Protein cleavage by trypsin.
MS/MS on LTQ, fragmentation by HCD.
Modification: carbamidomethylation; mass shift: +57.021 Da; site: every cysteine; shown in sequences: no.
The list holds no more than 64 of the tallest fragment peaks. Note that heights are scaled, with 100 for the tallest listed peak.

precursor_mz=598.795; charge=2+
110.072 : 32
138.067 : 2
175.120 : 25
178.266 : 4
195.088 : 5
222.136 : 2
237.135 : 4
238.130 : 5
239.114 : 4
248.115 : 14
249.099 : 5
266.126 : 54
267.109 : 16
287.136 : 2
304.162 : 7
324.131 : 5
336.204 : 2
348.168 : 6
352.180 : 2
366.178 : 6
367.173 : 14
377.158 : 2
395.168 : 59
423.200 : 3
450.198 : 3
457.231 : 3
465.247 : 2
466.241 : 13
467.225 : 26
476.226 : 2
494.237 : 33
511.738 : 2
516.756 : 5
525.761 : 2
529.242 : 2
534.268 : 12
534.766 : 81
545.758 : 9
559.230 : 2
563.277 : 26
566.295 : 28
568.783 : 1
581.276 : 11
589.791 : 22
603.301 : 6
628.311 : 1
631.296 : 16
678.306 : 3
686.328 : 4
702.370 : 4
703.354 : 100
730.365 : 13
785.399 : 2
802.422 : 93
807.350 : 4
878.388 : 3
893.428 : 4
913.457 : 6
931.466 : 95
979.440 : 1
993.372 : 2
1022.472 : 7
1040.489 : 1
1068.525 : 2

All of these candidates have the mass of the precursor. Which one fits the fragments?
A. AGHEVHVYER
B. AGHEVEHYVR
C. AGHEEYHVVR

AGHEVHVYER, option A. b and y ion matches: 20 for A, 14 for B and 11 for C.

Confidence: 0.99
Peak assignments: 703.354 y5, 931.466 y7, 802.422 y6, 534.766 y8++, 395.168 b4, 266.126 b3, 494.237 b5, 110.072 imm H, 566.295 y4, 563.277 y9++, 467.225 y3, 175.120 y1, 589.791 precursor-H2O++, 267.109 internal-HE, 631.296 b6, 367.173 a4, 248.115 b3-H2O, 466.241 y7++, 730.365 b7, 1022.472 b9, 304.162 y2, 366.178 internal-HEV, 913.457 y7-H2O, 348.168 internal-HEV-H2O, 603.301 a6, 195.088 internal-GH, 238.130 a3, 324.131 internal-GHE, 249.099 internal-HE-H2O, 702.370 a7, 893.428 b8, 686.328 y5-NH3, 239.114 internal-HE-CO, 237.135 internal-VH, 457.231 y7-H2O++, 423.200 internal-GHEV, 450.198 y3-NH3, 377.158 b4-H2O, 352.180 y5++, 1068.525 y8, 336.204 internal-VHV, 287.136 y2-NH3, 525.761 y8-H2O++, 529.242 internal-HVYE, 476.226 b5-H2O, 465.247 internal-EVHV, 511.738 b9++, 785.399 y6-NH3